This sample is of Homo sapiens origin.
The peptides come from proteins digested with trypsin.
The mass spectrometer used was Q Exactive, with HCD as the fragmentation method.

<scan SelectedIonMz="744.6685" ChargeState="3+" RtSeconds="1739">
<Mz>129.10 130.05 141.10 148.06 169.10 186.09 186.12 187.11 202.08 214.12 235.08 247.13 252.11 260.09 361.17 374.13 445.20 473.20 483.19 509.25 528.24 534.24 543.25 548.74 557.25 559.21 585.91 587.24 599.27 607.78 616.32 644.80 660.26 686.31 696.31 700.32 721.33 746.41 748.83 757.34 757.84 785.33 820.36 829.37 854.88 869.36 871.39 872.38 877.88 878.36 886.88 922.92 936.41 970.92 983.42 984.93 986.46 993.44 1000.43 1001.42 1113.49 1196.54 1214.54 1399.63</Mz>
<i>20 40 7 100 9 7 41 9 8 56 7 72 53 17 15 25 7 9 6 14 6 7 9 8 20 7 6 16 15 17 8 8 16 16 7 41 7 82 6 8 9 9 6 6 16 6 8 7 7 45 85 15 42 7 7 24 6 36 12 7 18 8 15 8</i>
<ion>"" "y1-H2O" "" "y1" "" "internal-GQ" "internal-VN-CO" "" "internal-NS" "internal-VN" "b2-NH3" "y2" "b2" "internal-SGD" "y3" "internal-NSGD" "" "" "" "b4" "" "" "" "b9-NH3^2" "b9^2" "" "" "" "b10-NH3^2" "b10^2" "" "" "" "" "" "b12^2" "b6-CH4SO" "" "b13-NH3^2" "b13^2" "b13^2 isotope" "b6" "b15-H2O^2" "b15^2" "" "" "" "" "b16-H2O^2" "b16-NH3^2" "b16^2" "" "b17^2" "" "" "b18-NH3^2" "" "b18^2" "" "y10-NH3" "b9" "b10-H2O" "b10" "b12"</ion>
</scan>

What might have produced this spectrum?
NHKEEM[Oxidation]SQLTGQNSGDVNVE (prob. 99%)

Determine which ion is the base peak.
The identity of the m/z 148.06 peak is y1: the last residue (E), charge 1+.

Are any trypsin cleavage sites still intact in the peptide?
1 missed: after K3.

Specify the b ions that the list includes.
b2, b4, b6, b9, b10, b12, b13, b15, b16, b17 and b18.